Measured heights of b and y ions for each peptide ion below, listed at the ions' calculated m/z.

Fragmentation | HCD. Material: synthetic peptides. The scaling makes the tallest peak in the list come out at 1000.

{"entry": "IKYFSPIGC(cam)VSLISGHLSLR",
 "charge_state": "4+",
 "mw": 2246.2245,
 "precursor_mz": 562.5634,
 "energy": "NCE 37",
 "peak_mz": [175.1190, 242.1863, 288.2030, 313.1927, 341.7034, 368.7050, 375.2350, 385.2194, 405.2496, 441.7614, 488.3191, 498.3035, 541.8195, 591.3537, 625.3780, 639.3501, 671.3690, 682.3995, 699.8798, 736.4028, 769.4315, 804.9481, 848.4642, 849.4869, 882.5156, 906.5084, 995.5997, 1082.6317, 1181.7001, 1398.7522],
 "intensity": [126, 58, 38, 75, 67, 134, 131, 166, 39, 210, 173, 84, 213, 64, 94, 143, 30, 278, 84, 96, 1000, 22, 25, 40, 550, 27, 115, 287, 80, 32],
 "annotation": ["y1", "b2", "y2", "y5(2+)", "y6(2+)", "b6(2+)", "y3", "y7(2+)", "b3", "y8(2+)", "y4", "y9(2+)", "y10(2+)", "y11(2+)", "y5", "b5", "y12(2+)", "y6", "y13(2+)", "b6", "y7", "y15(2+)", "y16(2+)", "b7", "y8", "b8", "y9", "y10", "y11", "y13"]}

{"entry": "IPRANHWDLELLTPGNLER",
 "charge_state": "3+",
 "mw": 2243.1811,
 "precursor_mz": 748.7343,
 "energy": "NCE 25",
 "peak_mz": [175.1190, 211.1441, 304.1616, 343.1850, 345.1957, 393.7089, 438.2354, 495.7488, 531.2885, 552.2909, 552.3253, 588.3100, 616.8122, 627.8563, 673.3542, 685.3628, 685.3698, 689.3842, 729.8962, 780.4201, 786.4105, 828.9465, 846.9388, 875.4635, 899.4945, 990.4904, 1012.5786, 1103.5745, 1141.6212, 1232.6171, 1254.7052, 1345.7012, 1369.7322, 1458.7852, 1555.8115, 1559.8329],
 "intensity": [55, 10, 11, 170, 22, 69, 94, 443, 18, 219, 16, 47, 974, 10, 892, 1000, 1000, 155, 411, 305, 643, 11, 10, 25, 444, 63, 198, 19, 112, 65, 59, 29, 65, 20, 11, 13],
 "annotation": ["y1", "b2", "y2", "y6(2+)", "b6(2+)", "y7(2+)", "b7(2+)", "b8(2+)", "y4", "b9(2+)", "b5", "y5", "b10(2+)", "y11(2+)", "b11(2+)", "y6", "y12(2+)", "b6", "b12(2+)", "b13(2+)", "y7", "b14(2+)", "y14(2+)", "b7", "y8", "b8", "y9", "b9", "y10", "b10", "y11", "b11", "y12", "b12", "y13", "b13"]}

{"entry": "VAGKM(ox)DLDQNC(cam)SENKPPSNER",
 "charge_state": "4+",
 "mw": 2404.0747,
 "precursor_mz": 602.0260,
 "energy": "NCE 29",
 "peak_mz": [171.1128, 175.1190, 350.1747, 423.7049, 487.7342, 544.7557, 558.9094, 579.2809, 596.6041, 602.2892, 659.2962, 699.3420, 716.3177, 745.6637, 769.3427, 780.3470, 837.8605, 846.4026],
 "intensity": [37, 17, 54, 16, 13, 17, 18, 66, 95, 1000, 62, 83, 62, 78, 78, 29, 20, 24],
 "annotation": ["b2", "y1", "y6(2+)", "b8(2+)", "b9(2+)", "b10(2+)", "y14(3+)", "y10(2+)", "y15(3+)", "y5", "y11(2+)", "y6", "y12(2+)", "y19(3+)", "y20(3+)", "y13(2+)", "y14(2+)", "b8"]}

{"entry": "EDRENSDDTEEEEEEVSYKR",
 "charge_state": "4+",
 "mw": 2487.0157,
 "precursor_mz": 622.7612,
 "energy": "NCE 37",
 "peak_mz": [175.1190, 233.6423, 245.0768, 277.1583, 303.2139, 326.6925, 366.1514, 391.2138, 401.1779, 423.6649, 455.7351, 466.2773, 520.2563, 530.2205, 531.7021, 553.3093, 584.7776, 644.2634, 649.2990, 652.3777, 713.8203, 731.2955, 764.3441, 781.4203, 821.8575, 846.3224, 910.4629, 961.3494, 1039.5055, 1062.3971, 1168.5481, 1191.4396, 1297.5907, 1426.6333],
 "intensity": [324, 11, 17, 84, 165, 104, 37, 56, 78, 20, 93, 242, 109, 73, 40, 1000, 142, 171, 191, 524, 87, 82, 53, 413, 28, 193, 329, 292, 217, 49, 132, 29, 65, 17],
 "annotation": ["y1", "y3(2+)", "b2", "y4(2+)", "y2", "y5(2+)", "b6(2+)", "y6(2+)", "b3", "b7(2+)", "y7(2+)", "y3", "y8(2+)", "b4", "b9(2+)", "y4", "y9(2+)", "b5", "y10(2+)", "y5", "y11(2+)", "b6", "y12(2+)", "y6", "y13(2+)", "b7", "y7", "b8", "y8", "b9", "y9", "b10", "y10", "y11"]}

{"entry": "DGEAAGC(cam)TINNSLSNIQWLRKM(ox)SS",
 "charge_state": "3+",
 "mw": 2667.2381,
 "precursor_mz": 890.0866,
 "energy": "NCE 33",
 "peak_mz": [106.0499, 173.0557, 302.0983, 340.1173, 373.1354, 444.1725, 468.2122, 501.1940, 624.3134, 683.3508, 737.3975, 783.4089, 840.4303, 897.4518, 923.4767, 953.9938, 1004.5176, 1051.5353, 1084.5330, 1113.0437, 1148.5623, 1164.6194, 1278.6624, 1365.6943],
 "intensity": [38, 317, 1000, 43, 533, 129, 89, 53, 189, 69, 130, 66, 105, 307, 209, 94, 136, 216, 81, 305, 183, 100, 86, 83],
 "annotation": ["y1", "b2", "b3", "y3", "b4", "b5", "y4", "b6", "y5", "y11(2+)", "y6", "y13(2+)", "y14(2+)", "y15(2+)", "y7", "y16(2+)", "y17(2+)", "y8", "y18(2+)", "y19(2+)", "y20(2+)", "y9", "y10", "y11"]}

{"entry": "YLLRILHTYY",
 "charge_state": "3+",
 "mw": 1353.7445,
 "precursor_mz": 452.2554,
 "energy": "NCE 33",
 "peak_mz": [182.0812, 273.6736, 277.1547, 345.1445, 446.1922, 455.2871, 505.8109, 539.8058, 546.3398, 583.2511, 587.3426, 596.3478, 659.4239, 772.5080, 909.5669, 1010.6146],
 "intensity": [869, 47, 171, 460, 49, 440, 511, 252, 136, 60, 366, 255, 152, 1000, 117, 43],
 "annotation": ["y1", "b4(2+)", "b2", "y2", "y3", "b7(2+)", "b8(2+)", "y8(2+)", "b4", "y4", "b9(2+)", "y9(2+)", "b5", "b6", "b7", "b8"]}

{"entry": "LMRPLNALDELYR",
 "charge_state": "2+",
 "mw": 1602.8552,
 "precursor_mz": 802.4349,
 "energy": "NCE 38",
 "peak_mz": [175.1190, 245.1318, 338.1823, 363.2100, 398.7285, 401.2329, 451.2664, 512.7841, 580.3090, 602.3220, 680.3726, 695.3359, 725.4127, 796.4498, 808.4199, 879.4570, 909.5339, 993.5000, 1024.5608, 1106.5841, 1153.6034, 1203.6368, 1266.6875],
 "intensity": [863, 144, 101, 32, 120, 461, 359, 25, 890, 43, 44, 125, 117, 188, 112, 160, 80, 299, 926, 76, 487, 1000, 92],
 "annotation": ["y1", "b2", "y2", "b6(2+)", "b7(2+)", "b3", "y3", "b9(2+)", "y4", "y10(2+)", "y11(2+)", "y5", "b6", "b7", "y6", "y7", "b8", "y8", "b9", "y9", "b10", "y10", "b11"]}

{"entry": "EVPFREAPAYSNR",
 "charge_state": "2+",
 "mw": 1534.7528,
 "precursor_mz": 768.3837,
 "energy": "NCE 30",
 "peak_mz": [175.1190, 229.1183, 289.1619, 376.1939, 532.2676, 624.3064, 629.3406, 654.3282, 703.8624, 707.3471, 758.3832, 778.3842, 829.4203, 907.4268, 997.5101, 1160.5735, 1247.6055, 1361.6484],
 "intensity": [142, 41, 12, 24, 13, 22, 43, 288, 1000, 153, 75, 135, 72, 100, 54, 55, 42, 70],
 "annotation": ["y1", "b2", "y2", "y3", "y9(2+)", "b11(2+)", "b5", "y11(2+)", "y12(2+)", "y6", "b6", "y7", "b7", "y8", "b9", "b10", "b11", "b12"]}